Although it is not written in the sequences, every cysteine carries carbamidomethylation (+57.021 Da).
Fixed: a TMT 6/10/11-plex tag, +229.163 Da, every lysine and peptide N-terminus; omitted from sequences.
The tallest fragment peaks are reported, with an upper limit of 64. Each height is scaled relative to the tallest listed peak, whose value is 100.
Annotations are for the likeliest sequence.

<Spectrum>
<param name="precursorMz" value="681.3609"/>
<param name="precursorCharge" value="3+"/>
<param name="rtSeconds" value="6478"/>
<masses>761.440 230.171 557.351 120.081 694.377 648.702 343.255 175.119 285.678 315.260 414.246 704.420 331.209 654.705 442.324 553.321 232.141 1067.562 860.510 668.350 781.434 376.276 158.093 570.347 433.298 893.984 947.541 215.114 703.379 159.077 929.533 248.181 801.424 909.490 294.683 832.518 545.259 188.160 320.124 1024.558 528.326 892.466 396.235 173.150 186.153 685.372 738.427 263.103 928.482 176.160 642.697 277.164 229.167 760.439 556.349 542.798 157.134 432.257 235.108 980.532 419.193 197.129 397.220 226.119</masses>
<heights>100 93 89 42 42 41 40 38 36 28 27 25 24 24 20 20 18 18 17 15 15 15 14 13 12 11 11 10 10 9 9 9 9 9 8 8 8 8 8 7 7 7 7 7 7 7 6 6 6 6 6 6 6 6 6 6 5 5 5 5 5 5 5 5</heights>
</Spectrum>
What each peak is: 120.081: imm. F, 158.093: y1-NH3, 159.077: internal SA, 175.119: y1, 215.114: y2-NH3, 230.171: intact tag, 232.141: y2, 235.108: internal DF-CO, 263.103: internal DF, 285.678: y5-H3PO4^2, 315.260: a1, 320.124: internal DFG, 331.209: y3, 343.255: b1, 414.246: y4-H3PO4, 419.193: internal VDFG, 442.324: b2, 542.798: y10-H3PO4^2, 557.351: b3, 570.347: y5-H3PO4, 648.702: precursor-H3PO4^3, 685.372: y6-H3PO4, 694.377: y13-H3PO4^2, 704.420: b4, 761.440: b5, 801.424: y15-H3PO4^2, 832.518: a6, 860.510: b6, 929.533: b7-H2O, 947.541: b7
Top candidate: LVDFGVSAQLDRT(+79.97)VGR - 98%
Modifications: phosphorylation on T13
Formula: C83[13C]4H146N24[15N]O29P
Monoisotopic mass: 2041.0560 Da
Error: +2.4 ppm
Bonds covered: 10 of 15
Measured neutral mass: 2041.061 Da

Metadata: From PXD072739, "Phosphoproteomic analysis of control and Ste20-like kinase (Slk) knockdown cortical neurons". Sample origin: Mus musculus. Conditions of this sample: material: cultured cortical neurons; time: 14-15 days in vitro; medium: Basal Medium Eagle with B-27, FBS, glucose, L-glutamine; extract: phosphopeptide enrichment; mixed conditions: control vector (channels 126-128C) and Slk knockdown shRNA (channels 129N-131). The digestion used trypsin. Instrument used: Q Exactive. Fragmentation used: HCD.